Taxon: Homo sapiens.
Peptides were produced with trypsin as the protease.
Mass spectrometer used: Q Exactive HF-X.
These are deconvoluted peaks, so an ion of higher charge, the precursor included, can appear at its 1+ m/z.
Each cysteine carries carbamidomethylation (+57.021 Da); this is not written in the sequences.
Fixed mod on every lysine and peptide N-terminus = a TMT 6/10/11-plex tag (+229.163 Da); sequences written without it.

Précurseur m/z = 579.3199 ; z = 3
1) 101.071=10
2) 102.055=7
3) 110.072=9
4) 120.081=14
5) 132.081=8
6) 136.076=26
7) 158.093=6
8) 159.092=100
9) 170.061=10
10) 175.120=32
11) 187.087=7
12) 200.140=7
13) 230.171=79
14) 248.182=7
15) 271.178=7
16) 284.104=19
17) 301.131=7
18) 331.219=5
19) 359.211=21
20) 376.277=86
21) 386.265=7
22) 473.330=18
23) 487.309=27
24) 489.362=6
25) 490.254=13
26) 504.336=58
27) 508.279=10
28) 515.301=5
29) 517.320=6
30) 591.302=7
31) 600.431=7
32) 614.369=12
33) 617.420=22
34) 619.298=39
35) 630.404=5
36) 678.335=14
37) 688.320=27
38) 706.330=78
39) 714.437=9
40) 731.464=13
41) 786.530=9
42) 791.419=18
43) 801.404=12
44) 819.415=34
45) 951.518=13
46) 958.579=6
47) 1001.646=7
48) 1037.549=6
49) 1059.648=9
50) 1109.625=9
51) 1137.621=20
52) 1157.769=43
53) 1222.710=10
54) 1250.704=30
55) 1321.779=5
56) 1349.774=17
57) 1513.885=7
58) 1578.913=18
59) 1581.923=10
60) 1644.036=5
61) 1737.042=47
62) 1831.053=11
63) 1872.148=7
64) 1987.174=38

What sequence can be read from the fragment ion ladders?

The precursor m/z of 579.3199 at charge 3+ translates to a neutral mass of 1734.938 Da.

The y-ion series, read from the C-terminus, with a start of 19.018 (water plus a proton):
y1 376.277: +357.259 = K(+229.16)
y2 504.336: +128.059 = Q
y3 617.420: +113.084 = L/I
y4 731.464: +114.044 = N
What remains between the final y ion and the whole peptide (MH+)? 1004.48 = a gap that this step does not resolve

The b ladder begins at 1.007 (a proton) and is read from the N-terminus:
b1 359.211: +358.204 = E with the terminal +229.16
b2 490.254: +131.043 = M
b3 619.298: +129.044 = E
b4 706.330: +87.032 = S
b5 819.415: +113.085 = L/I

The complement of y 731.464 lies 186.07 from b 819.415: W

The peptide assignment is EMESIWNLQK, for which the calculated mass is 1734.938 Da. Caveat: nothing in these steps tells L from I.

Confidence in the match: 0.99
Fragment matches:
imm W 159.09
y1 376.28
cleaved tag 230.17
b4 706.33
y2 504.34
b3 619.30
b5 819.42
b4-H2O 688.32
y2-NH3 487.31
y3 617.42
b1 359.21
a5 791.42
a4 678.34
y4 731.46
b2 490.25
b5-H2O 801.40
imm Q 101.07
y4-NH3 714.44
internal-WN 301.13
a3 591.30
imm E 102.06
a1 331.22